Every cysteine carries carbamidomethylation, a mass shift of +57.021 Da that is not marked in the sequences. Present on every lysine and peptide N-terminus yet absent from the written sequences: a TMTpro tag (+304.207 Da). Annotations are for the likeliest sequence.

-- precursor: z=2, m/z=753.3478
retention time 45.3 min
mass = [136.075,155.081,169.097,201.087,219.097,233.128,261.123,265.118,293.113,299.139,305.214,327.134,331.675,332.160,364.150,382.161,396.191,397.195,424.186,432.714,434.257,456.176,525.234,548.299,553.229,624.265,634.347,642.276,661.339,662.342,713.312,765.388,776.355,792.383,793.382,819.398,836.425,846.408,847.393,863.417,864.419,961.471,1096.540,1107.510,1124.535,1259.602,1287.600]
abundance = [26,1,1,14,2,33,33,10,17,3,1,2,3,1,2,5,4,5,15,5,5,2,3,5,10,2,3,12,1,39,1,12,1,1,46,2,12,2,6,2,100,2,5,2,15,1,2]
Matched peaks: 219.097 y_2+ +EA, 382.161 y_3+ +Y, 642.276 y_5+ +PY, 713.312 y_6+ +A, 434.257 b_1+ +E, 548.299 b_2+ +N, 662.342 b_3+ +N, 793.382 b_4+ +M, 864.419 b_5+ +A, 961.471 b_6+ +P, 1124.535 b_7+ +Y, 1287.600 b_8+ +Y, 201.087 y_2-H2O+, 364.150 y_3-H2O+, 624.265 y_5-H2O+, 776.355 b_4-NH3+, 846.408 b_5-H2O+, 847.393 b_5-NH3+, 1107.510 b_7-NH3+, 634.347 a_3+, 765.388 a_4+, 836.425 a_5+, 1096.540 a_7+, 1259.602 a_8+, 169.097 int. AP, 233.128 int. PY-CO, 261.123 int. PY, 265.118 int. YE-CO, 293.113 int. YE, 299.139 int. YY-CO, 327.134 int. YY, 332.160 int. APY, 424.186 int. PYY, 456.176 int. YYE, 553.229 int. PYYE, 136.075 immonium Y, 305.214 cleaved tag
ID: ENNMAPYYEA
Estimated probability: 99%
Other possibilities: nothing close
Modifications: only the fixed ones; Theoretical neutral mass: 1504.6829 Da; Error: -1.2 ppm; Share of listed intensity explained: 94%; Backbone bonds with an ion: 8 of 9; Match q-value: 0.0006; Protein match: 26S proteasome non-ATPase regulatory subunit 6 (Psmd6, Q99JI4); Residues: 47-56; Observed mass: 1504.681 Da; Specificity: one end was not made by the enzyme; Residues whose order the peaks leave open: E9-A10

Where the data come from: The sample originates from Mus musculus. Experimental condition: extract: streptavidin-enriched biotinylated proteins; fraction: fraction 2. Enzyme: trypsin. Fragmentation used: HCD.